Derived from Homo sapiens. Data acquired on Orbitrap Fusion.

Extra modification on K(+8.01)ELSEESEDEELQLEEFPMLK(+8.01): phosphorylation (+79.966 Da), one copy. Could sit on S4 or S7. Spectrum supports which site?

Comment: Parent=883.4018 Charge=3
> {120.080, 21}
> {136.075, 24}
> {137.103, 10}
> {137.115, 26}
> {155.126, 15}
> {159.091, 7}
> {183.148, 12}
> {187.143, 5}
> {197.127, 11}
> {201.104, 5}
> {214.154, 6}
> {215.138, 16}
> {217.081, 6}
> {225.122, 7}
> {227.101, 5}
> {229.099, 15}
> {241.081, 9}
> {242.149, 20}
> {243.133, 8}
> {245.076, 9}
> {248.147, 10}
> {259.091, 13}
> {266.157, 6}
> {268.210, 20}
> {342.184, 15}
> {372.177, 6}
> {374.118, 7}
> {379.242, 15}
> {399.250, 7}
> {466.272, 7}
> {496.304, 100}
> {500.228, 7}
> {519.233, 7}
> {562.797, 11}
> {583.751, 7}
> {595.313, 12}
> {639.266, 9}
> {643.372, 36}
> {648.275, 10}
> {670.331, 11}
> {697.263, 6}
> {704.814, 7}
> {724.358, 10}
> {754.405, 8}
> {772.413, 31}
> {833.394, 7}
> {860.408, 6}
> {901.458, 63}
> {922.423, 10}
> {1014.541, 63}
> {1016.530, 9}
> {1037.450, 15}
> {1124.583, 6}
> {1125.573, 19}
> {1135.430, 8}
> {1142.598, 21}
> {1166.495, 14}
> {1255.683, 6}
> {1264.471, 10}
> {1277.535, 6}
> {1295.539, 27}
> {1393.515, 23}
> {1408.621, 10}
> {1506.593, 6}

The location is S7: K(+8.01)ELSEES(+79.97)EDEELQLEEFPMLK(+8.01). The modification must be on S7, not on S4, to fit b4 at 466.272, b5 at 595.313 and b6 at 724.358.

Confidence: firm, 99%
Peak annotations:
120.080: imm. F
137.115: y1-H2O
155.126: y1
201.104: int PM-CO
214.154: int LQ-CO
215.138: int EL-CO
217.081: int SE
225.122: int EL-H2O
229.099: int PM
241.081: int EE-H2O
242.149: int LQ
243.133: int EL
245.076: int ED
248.147: b2-H2O
259.091: int EE
266.157: b2
268.210: y2
342.184: int PML
372.177: int EEL
374.118: int EDE
379.242: b3
399.250: y3
466.272: b4
496.304: y4
500.228: int EELQ
519.233: b9-H3PO4(2+)
562.797: y9-H2O(2+)
583.751: b10-H3PO4(2+)
595.313: b5
643.372: y5
648.275: b11-H3PO4(2+)
697.263: b11(2+)
704.814: b12-H3PO4(2+)
724.358: b6
754.405: y6-H2O
772.413: y6
901.458: y7
922.423: b8-H3PO4
1014.541: y8
1037.450: b9-H3PO4
1124.583: y9-H2O
1125.573: y9-NH3
1135.430: b9
1142.598: y9
1166.495: b10-H3PO4
1255.683: y10
1264.471: b10
1295.539: b11-H3PO4
1393.515: b11
1408.621: b12-H3PO4
1506.593: b12